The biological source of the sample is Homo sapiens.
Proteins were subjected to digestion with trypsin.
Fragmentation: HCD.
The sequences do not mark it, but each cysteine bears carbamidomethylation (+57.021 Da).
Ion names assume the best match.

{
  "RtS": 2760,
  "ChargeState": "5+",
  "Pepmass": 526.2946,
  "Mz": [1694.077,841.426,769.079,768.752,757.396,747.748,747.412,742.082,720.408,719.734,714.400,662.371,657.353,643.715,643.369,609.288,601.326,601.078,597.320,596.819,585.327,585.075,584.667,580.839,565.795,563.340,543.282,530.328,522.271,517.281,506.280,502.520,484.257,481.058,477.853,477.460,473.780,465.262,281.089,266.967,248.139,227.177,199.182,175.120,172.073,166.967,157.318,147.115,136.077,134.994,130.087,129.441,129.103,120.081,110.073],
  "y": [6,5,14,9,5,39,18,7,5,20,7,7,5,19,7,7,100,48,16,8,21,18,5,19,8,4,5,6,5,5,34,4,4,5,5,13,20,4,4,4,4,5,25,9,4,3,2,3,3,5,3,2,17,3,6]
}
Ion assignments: 175.120 y1+, 199.182 a2+, 227.177 b2+, 465.262 y8-NH3++, 473.780 y8++, 481.058 y20^5, 530.328 y9++, 580.839 y10++, 643.369 y16+++, 719.734 y18+++, 768.752 y19+++
Rank 1: LLPM(+15.99)NDQIRELQTIIRDKTASR
Confidence: 0.90
Could also be: none found
Calculated monoisotopic mass: 2626.4225 Da | Mass error: +5.4 ppm | Intensity explained: 20% | Bonds covered: 8 of 21 | Taxon: Homo sapiens | Order taken from the database: N5-D6, Q7-Q12, I15-S21